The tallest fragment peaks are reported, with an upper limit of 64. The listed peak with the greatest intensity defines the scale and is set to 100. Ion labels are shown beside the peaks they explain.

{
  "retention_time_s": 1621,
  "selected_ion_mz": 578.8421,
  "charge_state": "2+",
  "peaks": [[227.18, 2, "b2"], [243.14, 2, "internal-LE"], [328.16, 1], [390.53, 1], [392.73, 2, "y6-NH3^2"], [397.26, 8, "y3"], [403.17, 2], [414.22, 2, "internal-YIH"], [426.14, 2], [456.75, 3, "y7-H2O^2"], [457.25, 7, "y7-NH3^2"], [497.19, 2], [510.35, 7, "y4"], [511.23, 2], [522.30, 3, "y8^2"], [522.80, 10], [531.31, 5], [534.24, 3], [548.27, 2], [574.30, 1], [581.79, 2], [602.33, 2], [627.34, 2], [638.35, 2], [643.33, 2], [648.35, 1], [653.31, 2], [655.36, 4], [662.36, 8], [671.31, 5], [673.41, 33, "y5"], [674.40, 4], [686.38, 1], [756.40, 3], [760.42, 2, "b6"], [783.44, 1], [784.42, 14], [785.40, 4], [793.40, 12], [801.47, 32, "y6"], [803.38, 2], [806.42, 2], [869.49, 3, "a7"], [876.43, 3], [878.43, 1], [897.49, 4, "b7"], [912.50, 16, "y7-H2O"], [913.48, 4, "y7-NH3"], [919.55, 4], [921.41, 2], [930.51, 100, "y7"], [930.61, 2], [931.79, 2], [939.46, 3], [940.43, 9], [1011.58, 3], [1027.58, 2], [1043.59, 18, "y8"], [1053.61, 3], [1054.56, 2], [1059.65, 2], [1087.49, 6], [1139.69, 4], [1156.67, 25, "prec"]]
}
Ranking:
1. LLEQYIHLK (confident)
PTMs: none | Monoisotopic mass: 1155.6652 Da | Precursor error: +3.8 ppm | Matched intensity: 65% | Observed mass: 1155.670 Da | Residues whose order the peaks leave open: L8-K9

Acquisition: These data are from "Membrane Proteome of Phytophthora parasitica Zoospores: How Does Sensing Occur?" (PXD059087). Origin (species): Phytophthora nicotianae. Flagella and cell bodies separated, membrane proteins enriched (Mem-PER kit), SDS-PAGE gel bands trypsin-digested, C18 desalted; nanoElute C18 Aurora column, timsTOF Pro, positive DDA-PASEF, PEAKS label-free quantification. Conditions of this sample: material: zoospore flagella membrane fraction; time: zoospore stage; medium: V8 liquid medium, then 2% water agar for 7 days, zoospores released in water; extract: membrane-enriched (Mem-PER), SDS-PAGE gel band in-gel tryptic digest. Protein cleavage by trypsin. Data were collected on timsTOF Pro.